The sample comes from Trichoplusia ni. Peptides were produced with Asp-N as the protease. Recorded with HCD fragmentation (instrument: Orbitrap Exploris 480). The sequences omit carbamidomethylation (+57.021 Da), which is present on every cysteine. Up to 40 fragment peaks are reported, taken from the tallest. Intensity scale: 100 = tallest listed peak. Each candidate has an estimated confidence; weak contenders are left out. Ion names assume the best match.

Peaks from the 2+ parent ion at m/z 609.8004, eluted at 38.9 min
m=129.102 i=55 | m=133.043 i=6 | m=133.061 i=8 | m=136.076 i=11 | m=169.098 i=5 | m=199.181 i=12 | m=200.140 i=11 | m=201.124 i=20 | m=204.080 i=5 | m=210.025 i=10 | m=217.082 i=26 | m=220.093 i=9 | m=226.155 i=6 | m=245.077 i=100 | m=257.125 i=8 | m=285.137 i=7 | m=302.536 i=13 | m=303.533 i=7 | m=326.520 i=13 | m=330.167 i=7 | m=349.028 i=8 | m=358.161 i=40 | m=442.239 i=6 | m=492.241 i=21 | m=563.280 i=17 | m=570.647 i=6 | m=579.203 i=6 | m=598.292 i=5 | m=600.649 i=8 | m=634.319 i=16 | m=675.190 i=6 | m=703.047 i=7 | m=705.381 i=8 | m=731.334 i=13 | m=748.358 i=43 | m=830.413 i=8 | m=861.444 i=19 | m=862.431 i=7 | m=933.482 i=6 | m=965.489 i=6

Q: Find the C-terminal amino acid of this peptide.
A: N (asparagine).

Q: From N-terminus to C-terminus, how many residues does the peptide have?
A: Peptide length = 12 residues.

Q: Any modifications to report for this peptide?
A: No reportable modification.

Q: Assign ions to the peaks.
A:
ion	m/z
y1 +N	133.061
y2 +S	220.093
y5 +KGS	492.241
y6 +A	563.280
y7 +A	634.319
y8 +N	748.358
y9 +I	861.444
b2 +DE	245.077
b3 +L	358.161
y8-NH3	731.334
a2	217.082
a3	330.167
internal-AK	200.140
internal-NAA	257.125

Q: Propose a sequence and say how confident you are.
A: DELINAAKGSSN
ID confidence: almost certain, 99%
Lower-ranked matches: none